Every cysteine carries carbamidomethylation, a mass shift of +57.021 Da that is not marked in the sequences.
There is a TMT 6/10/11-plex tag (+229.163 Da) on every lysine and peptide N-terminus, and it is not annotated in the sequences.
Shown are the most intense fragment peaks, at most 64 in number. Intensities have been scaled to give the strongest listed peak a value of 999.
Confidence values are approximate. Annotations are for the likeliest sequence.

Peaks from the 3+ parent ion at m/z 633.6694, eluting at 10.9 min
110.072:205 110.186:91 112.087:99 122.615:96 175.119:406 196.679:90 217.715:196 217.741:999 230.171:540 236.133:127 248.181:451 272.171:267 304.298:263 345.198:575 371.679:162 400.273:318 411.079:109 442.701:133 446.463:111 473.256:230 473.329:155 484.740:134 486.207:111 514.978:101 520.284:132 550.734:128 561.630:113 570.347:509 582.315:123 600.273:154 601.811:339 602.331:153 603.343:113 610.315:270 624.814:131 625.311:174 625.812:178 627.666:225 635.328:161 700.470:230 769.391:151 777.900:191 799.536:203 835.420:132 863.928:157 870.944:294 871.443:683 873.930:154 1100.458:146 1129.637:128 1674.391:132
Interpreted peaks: 175.12 -> y1 +R, 272.17 -> y2 +P, 700.47 -> y4 +AK, 799.54 -> y5 +V, 400.27 -> y5(2+), 1129.64 -> y8 +NSE, 777.90 -> y11(2+) +QHC, 345.20 -> b1 +D, 473.26 -> b2 +Q, 610.32 -> b3 +H, 442.70 -> b5(2+) +CN, 486.21 -> b6(2+) +S, 1100.46 -> b7 +E, 550.73 -> b7(2+), 600.27 -> b8(2+) +V, 769.39 -> y11-17(2+), 582.32 -> a3, 627.67 -> prec-18(3+), 110.07 -> imm H, 112.09 -> imm R-17, 230.17 -> cleaved tag
Putative peptide: DQHCNSEVAKPR
Confidence in the match: 99%
Also possible: -
Mods: only the fixed ones | Theoretical neutral mass: 1897.9834 Da | Precursor mass error: +1.5 ppm | Intensity explained: 42% | Backbone bonds with an ion: 10 of 11 | From protein: Consortin, connexin sorting protein (Cnst, A0A8I5ZKG8) | Position in protein: 533-544 | Measured neutral mass: 1897.986 Da | Residues whose order the peaks leave open: A9-K10

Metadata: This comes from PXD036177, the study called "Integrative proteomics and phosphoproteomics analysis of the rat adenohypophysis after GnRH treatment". The sample was taken from Rattus norvegicus. Conditions of this sample: material: adenohypophysis; multiplexed conditions: negative control and GnRH (gonadorelin) treated. The protease here was trypsin. Measured on Q Exactive HF (HCD).